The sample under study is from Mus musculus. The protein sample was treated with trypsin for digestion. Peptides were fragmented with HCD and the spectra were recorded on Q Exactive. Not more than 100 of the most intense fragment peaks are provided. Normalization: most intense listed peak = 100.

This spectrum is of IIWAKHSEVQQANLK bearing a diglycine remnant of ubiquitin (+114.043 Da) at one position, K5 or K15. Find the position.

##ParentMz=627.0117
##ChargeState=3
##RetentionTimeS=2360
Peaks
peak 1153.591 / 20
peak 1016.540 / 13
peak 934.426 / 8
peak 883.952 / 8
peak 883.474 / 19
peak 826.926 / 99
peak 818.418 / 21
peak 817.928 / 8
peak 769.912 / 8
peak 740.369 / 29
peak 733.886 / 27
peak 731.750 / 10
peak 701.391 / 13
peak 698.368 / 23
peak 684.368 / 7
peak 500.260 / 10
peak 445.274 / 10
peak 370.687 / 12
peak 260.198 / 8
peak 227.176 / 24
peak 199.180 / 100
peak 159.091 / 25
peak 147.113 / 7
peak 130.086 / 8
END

The peptide is IIWAK[GG]HSEVQQANLK; the site is K5. A fit to y6 at 701.391, y9 at 1016.540 and y10 at 1153.591 is obtained with K5 and not with K15.

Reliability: firm, 99%
Labelled peaks: 147.113 (y1), 260.198 (y2), 445.274 (y4), 701.391 (y6), 1016.540 (y9), 1153.591 (y10), 698.368 (y11²⁺), 733.886 (y12²⁺), 826.926 (y13²⁺), 883.474 (y14²⁺), 227.176 (b2), 130.086 (y1-NH3), 684.368 (y6-NH3), 500.260 (y9-NH3²⁺), 817.928 (y13-H2O²⁺), 818.418 (y13-NH3²⁺), 199.180 (a2), 159.091 (immonium W)